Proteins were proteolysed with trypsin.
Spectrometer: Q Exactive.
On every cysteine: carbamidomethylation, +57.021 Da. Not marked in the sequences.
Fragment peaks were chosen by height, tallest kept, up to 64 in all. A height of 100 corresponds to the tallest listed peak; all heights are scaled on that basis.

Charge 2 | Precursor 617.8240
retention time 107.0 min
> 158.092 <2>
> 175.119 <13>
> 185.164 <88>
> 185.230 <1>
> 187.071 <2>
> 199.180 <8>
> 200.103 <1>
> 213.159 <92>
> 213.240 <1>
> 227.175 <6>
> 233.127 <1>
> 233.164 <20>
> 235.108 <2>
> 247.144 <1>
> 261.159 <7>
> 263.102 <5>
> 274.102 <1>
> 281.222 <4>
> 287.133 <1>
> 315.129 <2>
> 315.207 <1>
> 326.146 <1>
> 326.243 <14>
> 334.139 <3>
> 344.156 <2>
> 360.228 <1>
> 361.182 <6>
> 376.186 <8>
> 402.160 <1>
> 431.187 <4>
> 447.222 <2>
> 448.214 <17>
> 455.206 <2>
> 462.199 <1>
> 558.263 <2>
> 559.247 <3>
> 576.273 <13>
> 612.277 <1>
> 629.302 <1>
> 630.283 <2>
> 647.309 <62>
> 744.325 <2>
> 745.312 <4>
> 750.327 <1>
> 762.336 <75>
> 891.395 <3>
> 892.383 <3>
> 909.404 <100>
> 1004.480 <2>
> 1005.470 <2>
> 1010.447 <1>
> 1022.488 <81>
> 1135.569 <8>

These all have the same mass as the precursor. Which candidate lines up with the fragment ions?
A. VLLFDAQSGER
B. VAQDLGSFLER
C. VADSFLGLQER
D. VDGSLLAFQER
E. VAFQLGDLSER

Choice A (VLLFDAQSGER). The counts of b and y ions that match are 12 for A, 2 for B, 2 for C, 2 for D and 2 for E.

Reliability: 0.99
Assignments:
ion	m/z
y8	909.404
b2	213.159
a2	185.164
y9	1022.488
y7	762.336
y6	647.309
internal LF-CO	233.164
y4	448.214
b3	326.243
y5	576.273
y1	175.119
internal LL-CO	199.180
internal LFD	376.186
y10	1135.569
internal LF	261.159
internal LL	227.175
y3	361.182
internal FD	263.102
y4-NH3	431.187
y7-NH3	745.312
y5-NH3	559.247
y8-NH3	892.383
y8-H2O	891.395
internal FDA	334.139
y9-NH3	1005.470
y5-H2O	558.263
y6-NH3	630.283
internal DA	187.071
internal DAQ	315.129
y7-H2O	744.325
y1-NH3	158.092
y9-H2O	1004.480
internal FD-CO	235.108
y8++	455.206
internal LFDA	447.222
y3-NH3	344.156
internal AQ	200.103
y2-NH3	287.133
y6-H2O	629.302
internal FDAQ	462.199
internal SGE	274.102
internal DAQS	402.160